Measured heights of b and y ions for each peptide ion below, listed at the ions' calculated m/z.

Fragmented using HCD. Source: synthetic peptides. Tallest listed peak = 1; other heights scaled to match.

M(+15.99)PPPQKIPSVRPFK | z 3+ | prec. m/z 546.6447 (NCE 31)
<peaks>
147.113	0.10 (y1),
245.095	0.07 (b2),
342.148	0.02 (b3),
348.181	0.06 (b6++),
391.234	0.06 (y3),
404.723	0.06 (b7++),
415.748	0.54 (y7++),
472.290	0.05 (y8++),
496.765	0.01 (b9++),
567.260	0.14 (b5),
600.367	0.01 (y10++),
646.404	0.04 (y5),
648.893	0.11 (y11++),
695.354	0.15 (b6),
697.419	0.49 (y12++),
733.436	0.11 (y6),
745.946	0.11 (y13++),
808.439	0.05 (b7),
830.488	1.00 (y7),
943.572	0.04 (y8),
1071.667	0.02 (y9)
</peaks>

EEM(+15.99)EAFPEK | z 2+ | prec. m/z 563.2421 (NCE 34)
<peaks>
147.113	0.19 (y1),
259.092	0.02 (b2),
276.155	0.10 (y2),
373.208	1.00 (y3),
406.128	0.02 (b3),
434.199	0.03 (y7++),
520.277	0.30 (y4),
535.170	0.01 (b4),
591.314	0.15 (y5),
606.208	0.01 (b5),
720.356	0.15 (y6),
867.392	0.06 (y7),
996.434	0.01 (y8)
</peaks>

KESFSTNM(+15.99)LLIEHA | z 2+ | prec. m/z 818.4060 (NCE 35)
<peaks>
227.114	1.00 (y2),
258.145	0.21 (b2),
345.177	0.09 (b3),
356.156	0.31 (y3),
469.241	0.20 (y4),
471.205	0.14 (b8++),
492.245	0.07 (b4),
579.277	0.05 (b5),
582.325	0.15 (y5),
680.325	0.03 (b6),
695.409	0.07 (y6),
705.353	0.04 (b12++),
773.882	0.04 (b13++),
794.368	0.04 (b7),
941.403	0.07 (b8),
1054.487	0.09 (b9),
1057.535	0.05 (y9),
1144.567	0.04 (y10),
1167.571	0.07 (b10)
</peaks>

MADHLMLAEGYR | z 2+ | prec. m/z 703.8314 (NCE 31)
<peaks>
175.119	0.10 (y1),
203.085	0.04 (b2),
318.112	0.03 (b3),
338.182	0.01 (y2),
395.204	0.17 (y3),
455.171	0.30 (b4),
524.246	0.09 (y4),
545.279	0.33 (y9++),
568.255	0.29 (b5),
595.283	0.26 (y5),
602.793	0.13 (y10++),
638.311	0.10 (y11++),
699.295	0.14 (b6),
708.367	0.35 (y6),
812.379	0.06 (b7),
839.408	1.00 (y7),
883.416	0.04 (b8),
952.492	0.62 (y8),
1012.459	0.03 (b9),
1069.480	0.02 (b10),
1089.551	0.09 (y9),
1204.578	0.08 (y10),
1275.615	0.02 (y11)
</peaks>

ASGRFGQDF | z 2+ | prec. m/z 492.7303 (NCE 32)
<peaks>
159.076	0.28 (b2),
166.086	0.78 (y1),
281.113	0.43 (y2),
288.648	0.01 (b6++),
352.677	0.02 (b7++),
372.199	0.19 (b4),
409.172	0.01 (y3),
410.191	0.06 (b8++),
457.212	0.02 (y8++),
466.193	0.01 (y4),
519.267	0.09 (b5),
576.289	0.19 (b6),
704.347	0.77 (b7),
769.363	0.04 (y6),
819.374	1.00 (b8),
826.384	0.71 (y7),
913.416	0.50 (y8)
</peaks>

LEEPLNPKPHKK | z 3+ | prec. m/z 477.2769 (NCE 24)
<peaks>
147.113	0.01 (y1),
243.134	0.42 (b2),
367.737	0.01 (y6++),
372.177	0.08 (b3),
481.301	0.01 (y8++),
509.319	0.03 (y4),
529.827	0.41 (y9++),
594.348	1.00 (y10++),
642.359	0.02 (b11++),
658.870	0.42 (y11++),
734.467	0.02 (y6),
848.510	0.01 (y7)
</peaks>

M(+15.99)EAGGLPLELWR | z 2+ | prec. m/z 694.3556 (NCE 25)
<peaks>
175.119	0.06 (y1),
277.085	0.44 (b2),
348.122	0.34 (b3),
361.198	0.09 (y2),
405.144	0.06 (b4),
407.235	0.03 (y6++),
462.165	0.07 (b5),
463.777	0.01 (y7++),
474.282	0.08 (y3),
556.317	0.01 (y10++),
575.249	0.30 (b6),
603.325	0.05 (y4),
716.409	0.02 (y5),
785.386	0.01 (b8),
813.462	1.00 (y6),
914.429	0.03 (b9),
926.546	0.08 (y7),
983.567	0.14 (y8),
1027.513	0.03 (b10),
1040.589	0.51 (y9),
1111.626	0.40 (y10),
1213.592	0.02 (b11),
1240.668	0.03 (y11)
</peaks>

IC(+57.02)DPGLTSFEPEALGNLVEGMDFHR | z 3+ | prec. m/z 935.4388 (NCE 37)
<peaks>
175.119	0.53 (y1),
274.122	0.33 (b2),
312.178	0.19 (y2),
389.149	0.43 (b3),
446.193	0.02 (y7++),
459.246	1.00 (y3),
495.727	0.03 (y8++),
543.223	0.20 (b5),
552.269	0.01 (y9++),
574.273	0.20 (y4),
656.307	0.24 (b6),
694.343	0.01 (y12++),
705.314	0.10 (y5),
729.862	0.02 (y13++),
757.355	0.14 (b7),
762.335	0.83 (y6),
842.909	0.08 (y15++),
844.387	0.06 (b8),
891.378	0.83 (y7),
990.446	0.63 (y8),
991.455	0.33 (b9),
1103.530	0.24 (y9),
1120.498	0.10 (b10),
1208.584	0.02 (y22++),
1217.551	0.14 (b11),
1217.573	0.14 (y10),
1274.595	0.56 (y11),
1387.679	0.17 (y12),
1458.716	0.14 (y13),
1587.736	0.04 (b15),
1587.758	0.04 (y14),
1684.811	0.36 (y15),
1813.854	0.03 (y16),
1814.863	0.05 (b17)
</peaks>